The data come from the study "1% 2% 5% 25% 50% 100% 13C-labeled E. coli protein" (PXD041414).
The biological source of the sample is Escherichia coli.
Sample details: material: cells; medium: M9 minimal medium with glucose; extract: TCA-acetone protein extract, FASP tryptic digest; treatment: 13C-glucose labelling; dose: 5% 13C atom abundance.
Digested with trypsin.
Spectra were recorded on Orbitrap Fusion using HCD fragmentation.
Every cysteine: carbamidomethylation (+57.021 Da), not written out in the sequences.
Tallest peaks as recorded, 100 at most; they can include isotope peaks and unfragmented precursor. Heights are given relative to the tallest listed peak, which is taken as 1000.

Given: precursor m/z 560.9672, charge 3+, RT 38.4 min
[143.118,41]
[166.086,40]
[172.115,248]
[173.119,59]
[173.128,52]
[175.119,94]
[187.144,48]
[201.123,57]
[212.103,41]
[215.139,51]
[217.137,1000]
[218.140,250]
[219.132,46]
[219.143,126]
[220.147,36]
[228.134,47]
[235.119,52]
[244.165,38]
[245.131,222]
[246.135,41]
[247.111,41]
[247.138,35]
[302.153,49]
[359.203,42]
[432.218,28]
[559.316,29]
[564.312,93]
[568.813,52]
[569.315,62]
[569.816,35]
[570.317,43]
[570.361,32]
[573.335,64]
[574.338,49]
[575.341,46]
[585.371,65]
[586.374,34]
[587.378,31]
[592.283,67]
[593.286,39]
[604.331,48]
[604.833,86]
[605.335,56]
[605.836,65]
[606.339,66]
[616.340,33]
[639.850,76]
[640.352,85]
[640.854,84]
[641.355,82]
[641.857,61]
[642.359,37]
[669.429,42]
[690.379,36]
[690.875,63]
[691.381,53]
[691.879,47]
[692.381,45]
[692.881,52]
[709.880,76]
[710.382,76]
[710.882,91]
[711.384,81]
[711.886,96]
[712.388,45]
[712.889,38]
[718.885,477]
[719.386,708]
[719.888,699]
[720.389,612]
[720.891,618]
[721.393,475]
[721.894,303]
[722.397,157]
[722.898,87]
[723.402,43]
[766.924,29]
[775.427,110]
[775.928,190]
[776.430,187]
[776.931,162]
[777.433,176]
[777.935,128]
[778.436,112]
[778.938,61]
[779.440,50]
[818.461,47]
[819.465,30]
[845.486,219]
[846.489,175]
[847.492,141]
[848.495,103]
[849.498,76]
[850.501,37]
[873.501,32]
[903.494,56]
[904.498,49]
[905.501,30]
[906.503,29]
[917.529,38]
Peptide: MLGTAAGPHPYPTIVR
Probability correct: 99%
Elemental formula: C76H121N21O20S; Calculated mass: 1679.8817 Da; Precursor mass error: -1.2 ppm; Explained intensity: 58%; Protein's organism: Escherichia coli; Observed mass: 1679.880 Da; Cleavage: one end was not made by the enzyme; Stretches of unproven order: G7-H9, P10-Y11, P12-V15
Marked peaks: y1 (175.119) | y5 (585.371) | y7 (845.486) | y10++ (568.813) | y11++ (604.331) | y12++ (639.850) | y13++ (690.379) | y14++ (718.885) | y15++ (775.427) | b2 (245.131) | b3 (302.153) | y14-H2O++ (709.880) | a2 (217.137) | internal-TI-CO (187.144) | internal-TI (215.139) | internal-PH (235.119) | internal-PHPYP (592.283) | a2 iso1 (218.140) | b2 iso1 (246.135) | y10++ iso1 (569.315) | y10++ iso2 (569.816) | y10++ iso3 (570.317) | y5 iso1 (586.374) | internal-PHPYP iso1 (593.286) | y12++ iso1 (640.352) | y12++ iso2 (640.854) | y12++ iso3 (641.355) | y14-H2O++ iso1 (710.382) | y14-H2O++ iso2 (710.882) | y14-H2O++ iso3 (711.384) | y14++ iso1 (719.386) | y14++ iso2 (719.888) | y14++ iso3 (720.389) | y15++ iso1 (775.928) | y15++ iso2 (776.430) | y15++ iso3 (776.931) | y7 iso1 (846.489) | y7 iso2 (847.492) | y7 iso3 (848.495)